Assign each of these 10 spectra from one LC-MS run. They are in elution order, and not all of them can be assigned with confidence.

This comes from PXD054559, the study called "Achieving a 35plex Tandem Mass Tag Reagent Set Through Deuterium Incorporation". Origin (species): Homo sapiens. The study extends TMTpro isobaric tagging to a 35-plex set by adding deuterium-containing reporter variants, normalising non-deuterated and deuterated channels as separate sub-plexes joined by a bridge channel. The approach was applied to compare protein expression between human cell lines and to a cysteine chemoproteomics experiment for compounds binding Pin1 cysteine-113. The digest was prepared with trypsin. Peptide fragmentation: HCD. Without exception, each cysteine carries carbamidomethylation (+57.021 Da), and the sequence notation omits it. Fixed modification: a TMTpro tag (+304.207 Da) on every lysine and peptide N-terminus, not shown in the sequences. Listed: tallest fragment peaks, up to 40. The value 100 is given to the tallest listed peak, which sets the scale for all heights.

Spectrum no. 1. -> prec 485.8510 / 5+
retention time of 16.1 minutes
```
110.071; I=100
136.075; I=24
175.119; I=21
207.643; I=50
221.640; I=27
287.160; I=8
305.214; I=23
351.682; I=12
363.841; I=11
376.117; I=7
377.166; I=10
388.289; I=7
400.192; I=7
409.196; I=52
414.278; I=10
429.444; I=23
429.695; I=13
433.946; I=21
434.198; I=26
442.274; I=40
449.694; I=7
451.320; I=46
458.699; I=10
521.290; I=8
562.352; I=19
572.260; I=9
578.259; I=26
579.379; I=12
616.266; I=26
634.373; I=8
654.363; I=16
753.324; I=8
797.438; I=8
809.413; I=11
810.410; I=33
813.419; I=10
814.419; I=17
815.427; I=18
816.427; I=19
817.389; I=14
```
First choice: HMEDYHTDRQDIQK at M+1 (confident, 99%)
Theoretical neutral mass: 2423.2149 Da; Intensity explained: 54%; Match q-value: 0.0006; Taxon: Homo sapiens; Neutral mass: 2424.219 Da (M+1 peak)
Marked peaks:
| m/z | ion |
|---|---|
| 110.071 | Imm-H |
| 409.196 | b4++ |
| 451.320 | y1 |
| 442.274 | b1 |
| 221.640 | b1++ |
| 578.259 | b11+++ |
| 136.075 | Imm-Y |
| 305.214 | whole tag |
| 562.352 | y2-NH3 |
| 654.363 | y8++ |
| 817.389 | b4 |
| 351.682 | b3++ |
| 579.379 | y2 |
| 414.278 | a1 |
| 287.160 | b2++ |
| 376.117 | internal MED |
| 400.192 | b4-H2O++ |

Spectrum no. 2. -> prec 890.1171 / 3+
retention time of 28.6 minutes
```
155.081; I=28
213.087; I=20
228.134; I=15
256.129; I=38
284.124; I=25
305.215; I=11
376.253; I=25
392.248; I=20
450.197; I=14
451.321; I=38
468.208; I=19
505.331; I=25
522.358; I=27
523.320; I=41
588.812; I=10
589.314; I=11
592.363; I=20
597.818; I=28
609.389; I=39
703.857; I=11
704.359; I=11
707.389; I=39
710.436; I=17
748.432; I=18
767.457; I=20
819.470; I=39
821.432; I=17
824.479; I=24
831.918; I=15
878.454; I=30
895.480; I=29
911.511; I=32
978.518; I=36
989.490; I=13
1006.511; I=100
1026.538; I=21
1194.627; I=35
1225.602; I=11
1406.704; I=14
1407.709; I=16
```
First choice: SLSDNGQPGTPDPADSGGTSAK at M+1 (confident, 99%)
Theoretical neutral mass: 2666.3281 Da; Intensity explained: 79%; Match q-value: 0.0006; Taxon: Homo sapiens; Neutral mass: 2667.329 Da (M+1 peak)
Marked peaks:
| m/z | ion |
|---|---|
| 1006.511 | b7 |
| 609.389 | y3 |
| 707.389 | b4 |
| 256.129 | internal PGT |
| 451.321 | y1 |
| 978.518 | a7 |
| 1194.627 | y10 |
| 911.511 | y7 |
| 878.454 | b6 |
| 155.081 | internal PG |
| 597.818 | y10++ |
| 522.358 | y2 |
| 505.331 | b2 |
| 284.124 | internal DPA |
| 824.479 | y6 |
| 1026.538 | y8 |
| 392.248 | b1 |
| 213.087 | internal PD |
| 592.363 | b3 |
| 767.457 | y5 |
| 468.208 | internal PGTPD |
| 710.436 | y4 |
| 821.432 | b5 |
| 1407.709 | y12 iso1 |
| 1406.704 | y12 |
| 989.490 | b7-NH3 |
| 704.359 | y12++ iso1 |
| 703.857 | y12++ |
| 589.314 | y10-H2O++ iso1 |
| 305.215 | whole tag |
| 588.812 | y10-H2O++ |

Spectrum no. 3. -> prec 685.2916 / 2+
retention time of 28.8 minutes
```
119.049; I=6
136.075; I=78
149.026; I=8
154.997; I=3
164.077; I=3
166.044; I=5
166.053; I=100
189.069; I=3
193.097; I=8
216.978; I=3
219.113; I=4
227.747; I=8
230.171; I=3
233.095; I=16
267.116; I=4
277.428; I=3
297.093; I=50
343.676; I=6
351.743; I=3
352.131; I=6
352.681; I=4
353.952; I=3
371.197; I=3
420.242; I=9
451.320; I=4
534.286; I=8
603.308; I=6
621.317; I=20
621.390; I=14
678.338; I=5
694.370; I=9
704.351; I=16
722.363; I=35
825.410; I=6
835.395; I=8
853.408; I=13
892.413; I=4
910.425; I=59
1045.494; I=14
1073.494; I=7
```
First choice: DNSTMGYMM[Oxidation] (confident, 98%)
Theoretical neutral mass: 1368.5685 Da; Intensity explained: 82%; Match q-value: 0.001; Neutral mass: 1368.569 Da
Marked peaks:
| m/z | ion |
|---|---|
| 166.053 | y1 |
| 136.075 | Imm-Y |
| 910.425 | b6 |
| 297.093 | y2 |
| 722.363 | b4 |
| 621.317 | b3 |
| 704.351 | b4-H2O |
| 233.095 | y2-CH4SO |
| 1045.494 | a7 |
| 853.408 | b5 |
| 694.370 | a4 |
| 420.242 | b1 |
| 534.286 | b2 |
| 835.395 | b5-H2O |
| 1073.494 | b7 |
| 603.308 | b3-H2O |
| 825.410 | a5 |
| 352.131 | internal MGY |
| 892.413 | b6-H2O |
| 189.069 | internal MG |

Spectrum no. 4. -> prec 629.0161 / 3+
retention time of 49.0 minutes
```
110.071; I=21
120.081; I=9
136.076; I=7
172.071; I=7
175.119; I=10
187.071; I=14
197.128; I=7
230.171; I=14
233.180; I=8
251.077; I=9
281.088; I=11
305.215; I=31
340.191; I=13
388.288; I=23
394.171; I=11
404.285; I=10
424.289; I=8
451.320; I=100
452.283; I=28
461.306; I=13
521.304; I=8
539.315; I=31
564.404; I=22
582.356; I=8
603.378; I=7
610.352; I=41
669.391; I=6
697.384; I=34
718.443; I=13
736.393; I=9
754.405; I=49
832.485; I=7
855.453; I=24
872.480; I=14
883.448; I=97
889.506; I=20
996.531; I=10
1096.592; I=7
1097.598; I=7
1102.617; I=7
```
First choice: FSASGELGNGN[Ammonia-loss]IK (likely, 65%); alternatively FSASGELGN[Ammonia-loss]GNIK (unlikely, 5%)
Neutral mass: 1884.026 Da
Marked peaks for the first candidate:
| m/z | ion |
|---|---|
| 451.320 | y1 |
| 883.448 | b6 |
| 754.405 | b5 |
| 610.352 | b3 |
| 697.384 | b4 |
| 305.215 | whole tag |
| 539.315 | b2 |
| 452.283 | b1 |
| 855.453 | a6 |
| 564.404 | y2 |
| 889.506 | y6 |
| 187.071 | internal GE |
| 872.480 | y6-NH3 |
| 718.443 | y4 |
| 996.531 | b7 |
| 120.081 | Imm-F |
| 736.393 | b5-H2O |
| 521.304 | b2-H2O |
| 424.289 | a1 |
| 582.356 | a3 |
| 832.485 | y5 |
| 172.071 | internal GN |
| 669.391 | a4 |

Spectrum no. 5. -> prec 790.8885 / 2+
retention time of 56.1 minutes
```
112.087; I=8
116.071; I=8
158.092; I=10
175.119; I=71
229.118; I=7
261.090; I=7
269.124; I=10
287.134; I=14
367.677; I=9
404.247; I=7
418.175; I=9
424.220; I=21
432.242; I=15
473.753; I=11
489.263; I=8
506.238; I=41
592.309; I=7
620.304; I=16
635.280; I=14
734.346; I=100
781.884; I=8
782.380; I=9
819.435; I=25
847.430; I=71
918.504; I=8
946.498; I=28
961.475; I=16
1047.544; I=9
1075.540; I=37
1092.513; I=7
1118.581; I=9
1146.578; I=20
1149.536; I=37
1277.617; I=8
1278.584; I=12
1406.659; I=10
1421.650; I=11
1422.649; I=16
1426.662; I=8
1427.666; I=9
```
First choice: E[Dehydrated]GM[Oxidation]NIVEAMER (probable, 85%)
Theoretical neutral mass: 1579.7659 Da; Intensity explained: 79%; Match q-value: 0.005; Taxon: Homo sapiens; Neutral mass: 1579.762 Da
Marked peaks:
| m/z | ion |
|---|---|
| 734.346 | b4 |
| 175.119 | y1 |
| 847.430 | b5 |
| 506.238 | y4 |
| 1075.540 | b7 |
| 946.498 | b6 |
| 819.435 | a5 |
| 424.220 | y7++ |
| 1146.578 | b8 |
| 961.475 | y8 |
| 620.304 | b3 |
| 635.280 | y5 |
| 287.134 | y2-NH3 |
| 158.092 | y1-NH3 |
| 1406.659 | b10 |
| 367.677 | y6++ |
| 1047.544 | a7 |
| 782.380 | precursor-NH3++ |
| 1118.581 | a8 |
| 418.175 | y3-NH3 |
| 918.504 | a6 |
| 112.087 | Imm-R-NH3 |
| 781.884 | precursor-H2O++ |
| 1277.617 | b9 |
| 592.309 | a3 |
| 261.090 | internal ME |
| 229.118 | internal VE |

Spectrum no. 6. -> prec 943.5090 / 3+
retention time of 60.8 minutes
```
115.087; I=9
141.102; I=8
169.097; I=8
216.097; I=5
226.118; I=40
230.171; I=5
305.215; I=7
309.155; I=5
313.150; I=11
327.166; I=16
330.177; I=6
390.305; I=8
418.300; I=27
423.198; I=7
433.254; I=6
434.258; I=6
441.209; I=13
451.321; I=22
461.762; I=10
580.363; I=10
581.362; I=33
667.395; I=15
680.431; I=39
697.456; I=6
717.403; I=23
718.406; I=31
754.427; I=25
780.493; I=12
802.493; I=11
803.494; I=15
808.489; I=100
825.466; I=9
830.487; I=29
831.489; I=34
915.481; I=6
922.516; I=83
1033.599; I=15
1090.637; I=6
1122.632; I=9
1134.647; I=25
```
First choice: IYVQPQTPQSQMSLPASSEK at M+1 (probable, 90%); alternatively IYVQPQTPQSQ[Deamidated]MSLPASSEK (unlikely, 5%); alternatively IYVQPQTPQ[Deamidated]SQMSLPASSEK (unlikely, 5%)
Theoretical neutral mass: 2826.5083 Da; Intensity explained: 73%; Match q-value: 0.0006; Taxon: Homo sapiens; Neutral mass: 2827.505 Da (M+1 peak)
Marked peaks for the first candidate:
| m/z | ion |
|---|---|
| 808.489 | b4 |
| 922.516 | y6 |
| 226.118 | internal QP |
| 680.431 | b3 |
| 581.362 | b2 |
| 418.300 | b1 |
| 1134.647 | b7 |
| 754.427 | y4 |
| 451.321 | y1 |
| 327.166 | internal PQT |
| 1033.599 | b6 |
| 667.395 | y3 |
| 441.209 | internal PQSQ |
| 780.493 | a4 |
| 313.150 | internal PQS |
| 580.363 | y2 |
| 461.762 | y6++ |
| 825.466 | y5 |
| 1122.632 | y8 |
| 141.102 | internal PA-CO |
| 169.097 | internal PA |
| 390.305 | a1 |
| 305.215 | whole tag |
| 216.097 | internal QS |
| 309.155 | internal PQT-H2O |

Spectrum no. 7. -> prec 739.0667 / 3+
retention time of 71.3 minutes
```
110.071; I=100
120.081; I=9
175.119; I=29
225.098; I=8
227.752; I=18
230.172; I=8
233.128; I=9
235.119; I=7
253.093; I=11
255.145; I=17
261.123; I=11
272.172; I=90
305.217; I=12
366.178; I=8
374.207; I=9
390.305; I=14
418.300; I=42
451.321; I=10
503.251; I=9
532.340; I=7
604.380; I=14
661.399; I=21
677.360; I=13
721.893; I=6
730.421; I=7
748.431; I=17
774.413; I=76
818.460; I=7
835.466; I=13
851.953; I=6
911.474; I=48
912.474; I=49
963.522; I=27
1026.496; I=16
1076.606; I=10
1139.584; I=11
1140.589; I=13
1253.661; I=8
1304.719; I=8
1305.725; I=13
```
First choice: IWGSSQLIDHPYLEPR (confident, 99%)
Theoretical neutral mass: 2214.1758 Da; Intensity explained: 90%; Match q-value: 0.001; Taxon: Homo sapiens; Neutral mass: 2214.178 Da
Marked peaks:
| m/z | ion |
|---|---|
| 110.071 | Imm-H |
| 272.172 | y2 |
| 774.413 | y6 |
| 912.474 | y7 iso1 |
| 911.474 | y7 |
| 418.300 | b1 |
| 175.119 | y1 |
| 963.522 | b6 |
| 661.399 | b3 |
| 255.145 | y2-NH3 |
| 748.431 | b4 |
| 1026.496 | y8 |
| 604.380 | b2 |
| 390.305 | a1 |
| 677.360 | y5 |
| 1305.725 | b9 iso1 |
| 835.466 | b5 |
| 1140.589 | y9 iso1 |
| 305.217 | whole tag |
| 261.123 | internal PY |
| 253.093 | internal DH |
| 1139.584 | y9 |
| 1076.606 | b7 |
| 503.251 | internal PYLE |
| 233.128 | internal PY-CO |
| 374.207 | internal PYL |
| 225.098 | internal DH-CO |
| 1304.719 | b9 |
| 366.178 | internal IDH |
| 730.421 | b4-H2O |
| 235.119 | internal HP |

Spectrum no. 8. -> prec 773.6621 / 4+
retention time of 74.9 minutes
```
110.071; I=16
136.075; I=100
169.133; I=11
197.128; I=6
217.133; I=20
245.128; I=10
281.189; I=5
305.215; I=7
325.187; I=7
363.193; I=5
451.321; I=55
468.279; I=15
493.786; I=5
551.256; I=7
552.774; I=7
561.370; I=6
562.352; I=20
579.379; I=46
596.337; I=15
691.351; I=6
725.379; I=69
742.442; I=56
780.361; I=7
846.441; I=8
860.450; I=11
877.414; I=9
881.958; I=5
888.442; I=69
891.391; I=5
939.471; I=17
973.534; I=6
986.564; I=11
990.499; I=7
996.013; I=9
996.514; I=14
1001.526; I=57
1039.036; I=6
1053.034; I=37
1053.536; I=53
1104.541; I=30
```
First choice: YQEYIPVQTGAHADLNPFYQK at M+1 (confident, 99%)
Theoretical neutral mass: 3089.6108 Da; Intensity explained: 89%; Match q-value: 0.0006; Taxon: Homo sapiens; Neutral mass: 3090.619 Da (M+1 peak)
Marked peaks:
| m/z | ion |
|---|---|
| 136.075 | Imm-Y |
| 725.379 | b3 |
| 888.442 | b4 |
| 1001.526 | b5 |
| 742.442 | y3 |
| 451.321 | y1 |
| 1053.536 | b16++ iso1 |
| 579.379 | y2 |
| 1053.034 | b16++ |
| 562.352 | y2-NH3 |
| 217.133 | internal PF-CO |
| 939.471 | b14++ |
| 110.071 | Imm-H |
| 468.279 | b1 |
| 596.337 | b2 |
| 996.514 | b15++ iso1 |
| 169.133 | internal PV-CO |
| 860.450 | a4 |
| 986.564 | y5 |
| 245.128 | internal PF |
| 996.013 | b15++ |
| 846.441 | b12++ |
| 325.187 | internal PVQ |
| 305.215 | whole tag |
| 973.534 | a5 |
| 561.370 | y2-H2O |
| 197.128 | internal PV |
| 493.786 | y5++ |
| 881.958 | b13++ |

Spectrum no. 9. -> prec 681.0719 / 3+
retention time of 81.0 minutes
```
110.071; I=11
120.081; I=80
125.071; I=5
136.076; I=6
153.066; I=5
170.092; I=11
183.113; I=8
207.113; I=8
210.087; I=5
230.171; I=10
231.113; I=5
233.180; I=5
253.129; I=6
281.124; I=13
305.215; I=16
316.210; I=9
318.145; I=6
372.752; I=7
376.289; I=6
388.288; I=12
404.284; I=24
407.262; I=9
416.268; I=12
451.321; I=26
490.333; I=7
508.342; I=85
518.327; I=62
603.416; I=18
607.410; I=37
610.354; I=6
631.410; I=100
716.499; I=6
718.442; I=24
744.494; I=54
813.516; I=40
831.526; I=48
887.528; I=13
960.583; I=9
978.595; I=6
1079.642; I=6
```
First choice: VNLLSFTGST[Dehydrated]QVGK (possible, 55%); alternatively VNLLSFTGS[Dehydrated]TQVGK (unlikely, 30%)
Taxon: Homo sapiens; Neutral mass: 2040.194 Da
Marked peaks for the first candidate:
| m/z | ion |
|---|---|
| 631.410 | b3 |
| 508.342 | y2 |
| 120.081 | Imm-F |
| 518.327 | b2 |
| 744.494 | b4 |
| 831.526 | b5 |
| 813.516 | b5-H2O |
| 607.410 | y3 |
| 451.321 | y1 |
| 404.284 | b1 |
| 718.442 | y4-NH3 |
| 603.416 | a3 |
| 305.215 | whole tag |
| 887.528 | y6-H2O |
| 960.583 | b6-H2O |
| 490.333 | a2 |
| 1079.642 | b7 |
| 978.595 | b6 |
| 716.499 | a4 |
| 376.289 | a1 |

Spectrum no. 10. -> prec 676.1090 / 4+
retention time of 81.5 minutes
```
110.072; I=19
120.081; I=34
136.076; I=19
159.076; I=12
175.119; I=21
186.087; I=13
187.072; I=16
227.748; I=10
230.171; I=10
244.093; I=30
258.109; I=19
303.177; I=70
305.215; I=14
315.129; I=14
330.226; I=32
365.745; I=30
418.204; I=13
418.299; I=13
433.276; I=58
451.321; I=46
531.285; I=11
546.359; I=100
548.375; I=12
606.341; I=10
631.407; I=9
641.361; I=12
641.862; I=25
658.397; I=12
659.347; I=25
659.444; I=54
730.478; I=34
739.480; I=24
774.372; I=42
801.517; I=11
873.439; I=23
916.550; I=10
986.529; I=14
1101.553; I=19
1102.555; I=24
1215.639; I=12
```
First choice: QILAADAGADAGQLDLVDQIDQR at M+1 (confident, 98%)
Theoretical neutral mass: 2699.4051 Da; Intensity explained: 66%; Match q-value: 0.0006; Taxon: Homo sapiens; Neutral mass: 2700.407 Da (M+1 peak)
Marked peaks:
| m/z | ion |
|---|---|
| 546.359 | b2 |
| 303.177 | y2 |
| 433.276 | b1 |
| 659.444 | b3 |
| 774.372 | y6 |
| 730.478 | b4 |
| 244.093 | internal DQ |
| 659.347 | y5 |
| 1102.555 | y9 iso1 |
| 873.439 | y7 |
| 175.119 | y1 |
| 1101.553 | y9 |
| 258.109 | internal AAD |
| 187.072 | internal AD |
| 315.129 | internal ADAG |
| 986.529 | y8 |
| 305.215 | whole tag |
| 186.087 | internal GQ |
| 418.204 | y3 |
| 159.076 | internal AD-CO |
| 801.517 | b5 |
| 531.285 | y4 |
| 916.550 | b6 |